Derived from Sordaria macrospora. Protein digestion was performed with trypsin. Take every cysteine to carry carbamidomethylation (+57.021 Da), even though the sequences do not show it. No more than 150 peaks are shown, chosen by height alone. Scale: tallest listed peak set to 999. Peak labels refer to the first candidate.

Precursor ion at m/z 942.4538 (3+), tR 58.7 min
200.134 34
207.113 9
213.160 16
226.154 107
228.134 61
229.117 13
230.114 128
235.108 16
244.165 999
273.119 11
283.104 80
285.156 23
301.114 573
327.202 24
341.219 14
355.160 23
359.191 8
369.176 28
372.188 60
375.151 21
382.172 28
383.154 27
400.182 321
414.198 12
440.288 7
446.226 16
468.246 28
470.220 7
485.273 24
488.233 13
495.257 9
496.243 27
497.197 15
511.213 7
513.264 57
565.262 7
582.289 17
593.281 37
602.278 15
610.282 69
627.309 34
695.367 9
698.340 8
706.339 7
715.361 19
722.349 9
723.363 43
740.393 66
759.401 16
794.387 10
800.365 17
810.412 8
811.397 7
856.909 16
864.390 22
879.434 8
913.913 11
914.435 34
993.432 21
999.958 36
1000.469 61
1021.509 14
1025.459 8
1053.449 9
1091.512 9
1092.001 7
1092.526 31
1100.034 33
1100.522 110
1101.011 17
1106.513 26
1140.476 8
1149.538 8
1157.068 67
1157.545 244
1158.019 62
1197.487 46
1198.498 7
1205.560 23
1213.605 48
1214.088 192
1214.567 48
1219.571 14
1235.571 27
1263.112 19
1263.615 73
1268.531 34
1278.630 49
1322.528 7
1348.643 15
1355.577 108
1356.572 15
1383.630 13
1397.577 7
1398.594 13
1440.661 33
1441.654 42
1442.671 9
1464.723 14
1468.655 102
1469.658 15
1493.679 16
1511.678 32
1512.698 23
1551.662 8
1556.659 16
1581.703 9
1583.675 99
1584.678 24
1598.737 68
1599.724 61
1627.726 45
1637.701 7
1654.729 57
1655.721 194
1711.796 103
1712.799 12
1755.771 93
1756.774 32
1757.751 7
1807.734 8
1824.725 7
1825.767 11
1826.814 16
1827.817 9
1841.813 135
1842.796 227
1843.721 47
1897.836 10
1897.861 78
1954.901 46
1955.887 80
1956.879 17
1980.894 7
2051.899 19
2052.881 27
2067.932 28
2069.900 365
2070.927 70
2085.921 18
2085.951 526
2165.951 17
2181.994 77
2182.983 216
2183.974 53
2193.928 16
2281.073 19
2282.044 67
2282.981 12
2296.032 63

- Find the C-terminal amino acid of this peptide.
  It is lysine (K).

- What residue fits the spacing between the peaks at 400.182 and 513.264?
  The step is 113.082; leucine or isoleucine (L/I) has residue mass 113.084 and matches it.

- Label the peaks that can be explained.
  y2 +PK (244.165), y3 +D (359.191), y4 +S (446.226), y5 +F (593.281), y12 (1383.630), y13 +G (1440.661), y14 +A (1511.678), y15 +S (1598.737), y16 +I (1711.796), y17 +D (1826.814), y17++ (913.913), y18 +A (1897.861), y19++ +T (999.958), y20 +S (2085.951), y21++ +L (1100.034), y22++ +N (1157.068), y23++ +I (1213.605), y24++ +V (1263.112), b3 +DGQ (301.114), b4 +V (400.182), b5 +I (513.264), b6 +N (627.309), b7 +L (740.393), y2-H2O (226.154), y9-NH3 (1091.512), y14-H2O (1493.679), y15-NH3 (1581.703), y19-H2O (1980.894), y20-H2O (2067.932), y21-NH3 (2181.994), y22-NH3 (2296.032), b3-H2O (283.104), b4-H2O (382.172), b4-NH3 (383.154), b5-H2O (495.257), b5-NH3 (496.243), b6-NH3 (610.282), b7-NH3 (723.363), b8-NH3 (810.412), a3 (273.119), a4 (372.188), a5 (485.273), internal FS-CO (207.113), internal VI (213.160), internal QV (228.134), internal DI (229.117), internal FS (235.108), internal GQV (285.156), internal VIN (327.202), internal QVI (341.219), internal STAD (375.151), internal VINL (440.288), y13 iso1 (1441.654), y16 iso1 (1712.799), y17 iso1 (1827.817)

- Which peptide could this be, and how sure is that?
  DGQVINLSTADISAGSSTTREEFSDPK (0.99)
Another precursor seems to contribute: EKIEQSLSEAM[+15.9949]SQLEIEDSSAEDLK, 3+, precursor 942.45. Ions: b6 (715.361), y8 (864.390), y9 (993.432), y10 (1106.513), y12 (1348.643)